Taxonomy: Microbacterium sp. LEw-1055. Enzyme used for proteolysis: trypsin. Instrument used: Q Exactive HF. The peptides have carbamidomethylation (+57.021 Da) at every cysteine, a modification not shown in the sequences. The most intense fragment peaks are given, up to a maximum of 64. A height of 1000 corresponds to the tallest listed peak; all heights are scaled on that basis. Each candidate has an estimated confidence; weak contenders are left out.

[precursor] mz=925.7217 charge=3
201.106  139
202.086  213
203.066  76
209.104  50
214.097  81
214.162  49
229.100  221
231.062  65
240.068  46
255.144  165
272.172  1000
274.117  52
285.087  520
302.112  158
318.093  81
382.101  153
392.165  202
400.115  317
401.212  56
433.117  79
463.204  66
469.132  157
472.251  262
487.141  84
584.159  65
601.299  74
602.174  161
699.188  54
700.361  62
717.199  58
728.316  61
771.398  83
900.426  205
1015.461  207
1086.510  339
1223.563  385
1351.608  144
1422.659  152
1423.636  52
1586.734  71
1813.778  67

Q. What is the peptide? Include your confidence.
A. WDDSDDLDPMYAQHADEAVEAEPR
Reliability: secure, 99%

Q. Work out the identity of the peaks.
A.
y2: 272.172
y3: 401.212
y4: 472.251
y5: 601.299
y6: 700.361
y7: 771.398
y8: 900.426
y9: 1015.461
y10: 1086.510
y11: 1223.563
y12: 1351.608
y13: 1422.659
b2: 302.112
y2-NH3: 255.144
a2: 274.117
internal-PM-CO: 201.106
internal-DS: 203.066
internal-HA: 209.104
internal-PM: 229.100
internal-DD: 231.062
internal-DDS: 318.093
internal-PMY: 392.165
internal-DDSD: 433.117
internal-PMYAQH: 728.316

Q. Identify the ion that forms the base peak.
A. You are looking at y2 at m/z 272.172, which corresponds to the last 2 residues (PR), charge 1+.

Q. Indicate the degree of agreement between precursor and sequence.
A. The theoretical m/z is 925.7207, which gives an error of +1.1 ppm.